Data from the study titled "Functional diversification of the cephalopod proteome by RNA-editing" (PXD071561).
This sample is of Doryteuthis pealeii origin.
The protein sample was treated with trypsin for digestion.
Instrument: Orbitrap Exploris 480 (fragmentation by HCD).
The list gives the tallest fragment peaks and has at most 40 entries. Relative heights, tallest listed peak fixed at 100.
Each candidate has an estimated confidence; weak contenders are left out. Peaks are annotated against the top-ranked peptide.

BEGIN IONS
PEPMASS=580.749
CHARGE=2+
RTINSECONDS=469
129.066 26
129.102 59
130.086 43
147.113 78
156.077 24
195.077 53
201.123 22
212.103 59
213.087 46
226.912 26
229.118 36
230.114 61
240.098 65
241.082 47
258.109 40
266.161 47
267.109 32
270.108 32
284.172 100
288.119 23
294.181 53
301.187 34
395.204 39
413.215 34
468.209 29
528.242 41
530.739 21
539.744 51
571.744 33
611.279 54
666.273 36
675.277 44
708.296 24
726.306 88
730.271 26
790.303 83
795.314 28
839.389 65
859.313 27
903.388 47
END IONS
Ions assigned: y1 +K (147.113) | y2 +H (284.172) | y3 +E (413.215) | y4 +D (528.242) | y5 +M(ox) (675.277) | y6 +D (790.303) | y7 +L (903.388) | b2 +QE (258.109) | y1-18 (129.102) | y1-17 (130.086) | y2-18 (266.161) | y3-18 (395.204) | y5-64 (611.279) | y6-64 (726.306) | y7-64 (839.389) | b2-18 (240.098) | b2-17 (241.082) | b4-18 (468.209) | b6-18 (730.271) | b7-18 (859.313) | a2 (230.114) | precursor-18^2 (571.744) | internal LD-28 (201.123) | internal LD (229.118) | internal EH (267.109)
Top hit: QELDM(ox)DEHK (prob. 99%)
Modifications: oxidation on M5
Monoisotopic mass: 1159.4816 Da
Share of listed intensity explained: 70%
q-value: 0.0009
Protein match: Sodium/potassium-transporting ATPase subunit alpha (A4LAB2)
Location: 42-50
Precursor neutral mass: 1159.483 Da